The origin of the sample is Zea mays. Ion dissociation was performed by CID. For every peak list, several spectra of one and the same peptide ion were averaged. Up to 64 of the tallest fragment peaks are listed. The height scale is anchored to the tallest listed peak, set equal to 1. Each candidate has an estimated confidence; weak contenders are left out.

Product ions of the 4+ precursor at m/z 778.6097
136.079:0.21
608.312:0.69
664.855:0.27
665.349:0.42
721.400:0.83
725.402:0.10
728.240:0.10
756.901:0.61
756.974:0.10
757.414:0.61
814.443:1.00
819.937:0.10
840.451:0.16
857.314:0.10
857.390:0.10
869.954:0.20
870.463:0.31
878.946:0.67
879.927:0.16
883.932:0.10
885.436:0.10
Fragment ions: 608.312 [y10^2] | 664.855 [y11^2 +L] | 721.400 [y12^2 +L] | 756.901 [y13^2 +A] | 814.443 [y14^2 +D] | 878.946 [y15^2 +E] | 840.451 [y7-NH3] | 869.954 [y15-H2O^2] | 870.463 [y15-NH3^2] | 136.079 [Imm-Y] | 665.349 [y11^2+i] | 757.414 [y13^2+i]
Peptide call: GVGDIDASTDYNM(ox)EDALLNDETRQPLSR
Chance of being right: 60%
Next best: none found